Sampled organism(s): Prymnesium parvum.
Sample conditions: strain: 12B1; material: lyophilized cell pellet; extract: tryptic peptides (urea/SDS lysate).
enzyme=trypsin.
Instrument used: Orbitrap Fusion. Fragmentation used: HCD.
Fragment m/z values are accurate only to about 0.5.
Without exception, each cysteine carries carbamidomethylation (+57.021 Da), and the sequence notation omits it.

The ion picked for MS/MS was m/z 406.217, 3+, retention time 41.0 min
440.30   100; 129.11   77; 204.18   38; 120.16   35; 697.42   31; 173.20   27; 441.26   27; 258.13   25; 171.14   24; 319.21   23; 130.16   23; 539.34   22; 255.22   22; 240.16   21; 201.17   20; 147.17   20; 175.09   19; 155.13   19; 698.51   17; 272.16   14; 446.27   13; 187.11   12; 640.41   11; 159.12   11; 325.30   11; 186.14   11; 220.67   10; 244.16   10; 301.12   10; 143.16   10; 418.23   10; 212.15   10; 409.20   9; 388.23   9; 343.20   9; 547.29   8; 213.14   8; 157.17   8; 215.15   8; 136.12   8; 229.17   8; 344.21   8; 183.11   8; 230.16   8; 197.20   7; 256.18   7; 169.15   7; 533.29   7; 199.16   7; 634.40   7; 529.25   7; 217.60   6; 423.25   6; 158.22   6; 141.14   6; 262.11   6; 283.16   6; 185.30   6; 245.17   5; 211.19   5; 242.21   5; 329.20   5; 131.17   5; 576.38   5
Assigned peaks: 129.11 (y1-H2O+), 147.17 (y1+), 173.20 (a2+), 183.11 (b2-H2O+), 186.14 (y2-H2O+), 187.11 (y2-NH3+), 201.17 (b2+), 204.18 (y2+), 319.21 (y3+), 388.23 (y7++), 418.23 (y4+), 547.29 (y5+)
Best candidate: EAIKDIEVDGK
Reliability: high, 99%
Elemental formula: C52H89N13O20; Monoisotopic mass: 1215.6347 Da; Matched intensity: 27%; Backbone bonds with an ion: 7 of 10; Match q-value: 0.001; Protein: Dynein axonemal light chain 1 (AB1Y20_002842, A0AB34JAP1); Location: 6-16; Protein's organism: Prymnesium parvum; Precursor neutral mass: 1215.629 Da; Residues the ladder does not order: E1-A2, I3-K4, D5-I6